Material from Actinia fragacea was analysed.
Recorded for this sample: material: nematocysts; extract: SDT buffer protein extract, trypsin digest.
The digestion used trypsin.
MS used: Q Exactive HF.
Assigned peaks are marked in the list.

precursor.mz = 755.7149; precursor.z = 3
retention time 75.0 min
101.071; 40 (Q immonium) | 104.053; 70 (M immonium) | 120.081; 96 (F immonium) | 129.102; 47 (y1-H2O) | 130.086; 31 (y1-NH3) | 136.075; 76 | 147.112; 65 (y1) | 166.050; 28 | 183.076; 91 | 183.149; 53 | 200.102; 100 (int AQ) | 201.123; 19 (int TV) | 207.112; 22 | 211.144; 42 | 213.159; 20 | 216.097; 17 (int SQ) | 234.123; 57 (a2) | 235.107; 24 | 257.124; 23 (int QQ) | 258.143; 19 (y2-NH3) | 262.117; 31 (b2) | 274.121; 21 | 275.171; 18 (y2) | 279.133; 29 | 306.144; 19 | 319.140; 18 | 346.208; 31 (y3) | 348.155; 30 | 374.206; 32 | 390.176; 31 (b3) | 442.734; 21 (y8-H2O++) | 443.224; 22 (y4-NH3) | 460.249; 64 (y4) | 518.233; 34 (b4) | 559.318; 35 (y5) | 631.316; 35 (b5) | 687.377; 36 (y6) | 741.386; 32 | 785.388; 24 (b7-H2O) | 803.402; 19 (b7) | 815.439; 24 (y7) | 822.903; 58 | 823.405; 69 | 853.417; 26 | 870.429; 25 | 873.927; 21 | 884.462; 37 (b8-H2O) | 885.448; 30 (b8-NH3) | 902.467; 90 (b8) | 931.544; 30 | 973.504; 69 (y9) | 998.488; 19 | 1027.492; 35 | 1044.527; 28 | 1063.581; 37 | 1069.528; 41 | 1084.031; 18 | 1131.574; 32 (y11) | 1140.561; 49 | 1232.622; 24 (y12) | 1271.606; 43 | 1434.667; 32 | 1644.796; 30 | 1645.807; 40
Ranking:
  NFQQIATVMTSAASQQVNAQK [confident]
Modifications: none
Molecular formula: C95H157N29O33S
Precursor error: +0.4 ppm
Source protein: Uncharacterized protein LOC116296688 (LOC116296688, A0A6P8HZ90)
Position in protein: 515-535
Observed mass: 2264.123 Da
Order not shown by the fragments: N1-F2, A6-T7, S11-A12, A13-S14